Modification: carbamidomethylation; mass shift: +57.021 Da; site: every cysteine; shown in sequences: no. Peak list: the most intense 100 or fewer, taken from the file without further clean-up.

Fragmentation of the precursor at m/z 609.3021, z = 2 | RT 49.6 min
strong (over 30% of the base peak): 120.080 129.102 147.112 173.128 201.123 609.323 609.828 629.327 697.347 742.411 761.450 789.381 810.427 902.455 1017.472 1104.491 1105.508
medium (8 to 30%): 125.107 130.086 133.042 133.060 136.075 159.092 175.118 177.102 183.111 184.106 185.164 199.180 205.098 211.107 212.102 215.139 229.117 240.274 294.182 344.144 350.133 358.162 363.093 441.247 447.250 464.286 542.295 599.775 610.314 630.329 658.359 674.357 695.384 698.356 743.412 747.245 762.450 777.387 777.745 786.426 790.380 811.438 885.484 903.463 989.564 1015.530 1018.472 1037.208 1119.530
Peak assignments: y1 (147.112) | y2 (294.182) | y3 (441.247) | y4 (542.295) | y5 (629.327) | y6 (742.411) | y8 (1017.472) | y9 (1104.491) | b2 (201.123) | y1-H2O (129.102) | y1-NH3 (130.086) | b2-H2O (183.111) | a2 (173.128) | internal SDC (363.093) | imm(F) (120.080) | imm(C(cam)) (133.042) | y5 13C (630.329) | y6 13C (743.412) | y8 13C (1018.472)
Call: LSDCLSTFFK 90%
Chemical formula: C55H84N12O17S
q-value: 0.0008
Protein: Ubiquitin carboxyl-terminal hydrolase (usp-3, Q9GRV2)
Location: 403-412
Organism: Caenorhabditis elegans

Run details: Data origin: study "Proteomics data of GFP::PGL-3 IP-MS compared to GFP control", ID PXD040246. The analysed material came from Caenorhabditis elegans. Sample details: material: embryos; treatment: heat stress (26 °C); extract: GFP-Trap immunoprecipitation. Digestion enzyme: trypsin. The instrument in this experiment was Orbitrap Exploris 480; ions were fragmented by HCD.